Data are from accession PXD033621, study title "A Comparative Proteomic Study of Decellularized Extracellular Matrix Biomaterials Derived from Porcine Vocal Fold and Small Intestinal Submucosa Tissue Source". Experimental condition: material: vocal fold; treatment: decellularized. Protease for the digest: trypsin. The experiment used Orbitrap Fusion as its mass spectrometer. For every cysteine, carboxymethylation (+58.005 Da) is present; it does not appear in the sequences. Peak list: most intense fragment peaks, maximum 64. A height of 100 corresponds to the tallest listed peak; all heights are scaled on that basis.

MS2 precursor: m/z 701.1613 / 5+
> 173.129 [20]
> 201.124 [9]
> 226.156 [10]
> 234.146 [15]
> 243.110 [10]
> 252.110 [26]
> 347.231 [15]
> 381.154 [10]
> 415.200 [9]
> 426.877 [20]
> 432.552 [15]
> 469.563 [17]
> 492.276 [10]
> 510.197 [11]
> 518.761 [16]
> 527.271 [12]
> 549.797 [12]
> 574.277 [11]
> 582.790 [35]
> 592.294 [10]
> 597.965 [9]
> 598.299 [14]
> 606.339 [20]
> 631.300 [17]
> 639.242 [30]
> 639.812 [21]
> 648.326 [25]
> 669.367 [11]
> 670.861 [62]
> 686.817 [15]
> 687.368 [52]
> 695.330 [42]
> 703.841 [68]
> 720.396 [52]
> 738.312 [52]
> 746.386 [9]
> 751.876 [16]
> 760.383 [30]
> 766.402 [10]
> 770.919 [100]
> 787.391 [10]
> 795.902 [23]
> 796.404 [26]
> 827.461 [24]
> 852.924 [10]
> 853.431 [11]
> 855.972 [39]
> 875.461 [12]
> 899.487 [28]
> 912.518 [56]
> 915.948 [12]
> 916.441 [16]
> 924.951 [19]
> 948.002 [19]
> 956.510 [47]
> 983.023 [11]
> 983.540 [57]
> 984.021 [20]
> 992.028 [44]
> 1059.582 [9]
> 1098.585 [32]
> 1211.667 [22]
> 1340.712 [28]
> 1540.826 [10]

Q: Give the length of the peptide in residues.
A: The peptide is 32 residues long.

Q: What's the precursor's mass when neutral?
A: The expression (m/z − 1.00728) × 5 evaluates to 3500.770 Da.

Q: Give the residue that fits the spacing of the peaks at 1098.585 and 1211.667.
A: Difference 113.082, in line with leucine or isoleucine (L/I) (residue mass 113.084).

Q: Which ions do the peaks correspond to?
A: 770.919 is y14^2, 703.841 is b12^2, 670.861 is y12^2, 912.518 is y8, 720.396 is y13^2, 687.368 is y6, 738.312 is b6, 956.510 is y18^2, 992.028 is y19^2, 695.330 is b12-NH3^2, 855.972 is y16^2, 582.790 is b10^2, 1098.585 is y10, 760.383 is b13^2, 639.242 is b5, 1340.712 is y12, 899.487 is y17^2, 252.110 is b2, 796.404 is b14^2 isotope, 827.461 is y15^2, 795.902 is b14^2, 1211.667 is y11, 639.812 is b11^2, 426.877 is b11^3, 173.129 is TV-CO internal, 606.339 is y11^2, 924.951 is b17^2, 948.002 is y18-NH3^2, 469.563 is b12^3, 631.300 is b11-NH3^2, 518.761 is b9^2, 916.441 is b17-NH3^2, 751.876 is b13-NH3^2, 234.146 is y2, 347.231 is y3, 598.299 is b16^3 isotope, 915.948 is b17-H2O^2, 549.797 is y10^2, 853.431 is b15^2 isotope, 669.367 is y6-H2O, 510.197 is b4, 983.023 is y19-H2O^2, 574.277 is b10-NH3^2, 787.391 is b14-NH3^2, 1540.826 is y14, 381.154 is b3, 243.110 is QN internal, 852.924 is b15^2, 226.156 is PK internal, 201.124 is TV internal, 597.965 is b16^3

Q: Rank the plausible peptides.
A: NHEEEVKGLQNQIANSGLTVELDAPKPQDLSK (99%)